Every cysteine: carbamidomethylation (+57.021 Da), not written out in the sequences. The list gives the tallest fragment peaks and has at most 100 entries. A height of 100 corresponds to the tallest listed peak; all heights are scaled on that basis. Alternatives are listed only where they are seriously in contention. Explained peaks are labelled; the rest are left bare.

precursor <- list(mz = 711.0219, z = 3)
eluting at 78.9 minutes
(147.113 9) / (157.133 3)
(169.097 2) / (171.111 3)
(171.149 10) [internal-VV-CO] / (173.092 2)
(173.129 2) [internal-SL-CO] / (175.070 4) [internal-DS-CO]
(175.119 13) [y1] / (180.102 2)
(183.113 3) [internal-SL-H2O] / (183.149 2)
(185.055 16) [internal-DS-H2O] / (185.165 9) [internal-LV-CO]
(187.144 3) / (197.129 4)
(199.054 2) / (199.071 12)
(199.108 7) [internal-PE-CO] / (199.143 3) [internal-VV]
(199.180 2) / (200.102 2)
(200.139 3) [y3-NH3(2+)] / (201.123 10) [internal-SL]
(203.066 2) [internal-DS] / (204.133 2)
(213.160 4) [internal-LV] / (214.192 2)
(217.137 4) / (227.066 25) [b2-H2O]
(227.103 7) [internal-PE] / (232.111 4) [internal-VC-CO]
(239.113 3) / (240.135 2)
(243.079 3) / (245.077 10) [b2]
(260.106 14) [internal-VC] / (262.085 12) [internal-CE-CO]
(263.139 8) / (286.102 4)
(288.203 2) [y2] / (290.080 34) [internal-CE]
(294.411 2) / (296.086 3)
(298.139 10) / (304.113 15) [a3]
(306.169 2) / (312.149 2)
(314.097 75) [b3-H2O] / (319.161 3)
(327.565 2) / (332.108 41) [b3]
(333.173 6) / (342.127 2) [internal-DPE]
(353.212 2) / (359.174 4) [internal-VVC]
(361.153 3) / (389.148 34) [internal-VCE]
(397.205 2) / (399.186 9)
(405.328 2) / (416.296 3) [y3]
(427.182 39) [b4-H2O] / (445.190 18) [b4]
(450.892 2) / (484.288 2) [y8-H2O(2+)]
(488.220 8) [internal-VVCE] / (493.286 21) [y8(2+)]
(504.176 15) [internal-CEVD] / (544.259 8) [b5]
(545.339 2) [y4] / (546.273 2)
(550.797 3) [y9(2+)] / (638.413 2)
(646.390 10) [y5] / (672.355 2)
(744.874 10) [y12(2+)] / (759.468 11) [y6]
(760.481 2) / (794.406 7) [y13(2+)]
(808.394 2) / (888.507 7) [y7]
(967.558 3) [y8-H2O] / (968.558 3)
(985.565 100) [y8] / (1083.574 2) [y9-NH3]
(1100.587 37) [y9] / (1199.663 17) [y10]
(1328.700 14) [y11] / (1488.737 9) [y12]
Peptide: [Acetyl]-SDSLVVCEVDPELTEKLR
How sure: secure, 99%
Modifications: acetylation on the N-terminus | Matched intensity: 84% | Protein: Glia maturation factor gamma (GMFG, O60234) | Protein's organism: Homo sapiens | Neutral mass: 2130.044 Da | Residues the ladder does not order: S1-D2

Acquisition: The sample material stems from Homo sapiens. Sample conditions: clinical group: rheumatoid arthritis; material: CD4+ T cells; treatment: tocilizumab; time: 4 months; method: LC-MS/MS Q Exactive. Digested with trypsin. Fragmented by HCD.